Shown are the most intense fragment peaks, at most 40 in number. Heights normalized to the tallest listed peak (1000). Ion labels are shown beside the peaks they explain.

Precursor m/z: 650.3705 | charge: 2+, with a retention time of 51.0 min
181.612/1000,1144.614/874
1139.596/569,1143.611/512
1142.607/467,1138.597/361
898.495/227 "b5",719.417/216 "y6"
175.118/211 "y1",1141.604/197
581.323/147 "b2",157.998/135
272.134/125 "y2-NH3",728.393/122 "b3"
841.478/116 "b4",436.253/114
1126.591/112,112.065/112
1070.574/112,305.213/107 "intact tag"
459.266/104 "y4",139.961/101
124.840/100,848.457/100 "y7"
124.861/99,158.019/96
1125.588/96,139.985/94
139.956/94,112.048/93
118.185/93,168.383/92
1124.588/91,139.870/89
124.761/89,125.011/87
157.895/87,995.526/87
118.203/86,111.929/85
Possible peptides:
#1 (+304.21)-FEFLGINR (0.99)
Monoisotopic mass: 1298.7308 Da | Precursor error: -3.3 ppm | Explained intensity: 19% | Precursor neutral mass: 1298.726 Da | Order taken from the database: I6-N7

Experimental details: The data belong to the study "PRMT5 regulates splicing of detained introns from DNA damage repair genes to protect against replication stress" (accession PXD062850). The sample was obtained from Homo sapiens. The study asks why Merkel cell carcinoma cells are sensitive to PRMT5 inhibition. Cells were treated with a PRMT5 inhibitor for 4, 8 or 12 days and profiled by multiplexed TMT proteomics, alongside CRISPR screening and transcriptome analysis of detained intron splicing. Sample details: material: Merkel cell carcinoma cells. Peptides were generated by digestion with trypsin. Spectra from Orbitrap Eclipse, fragmentation method HCD.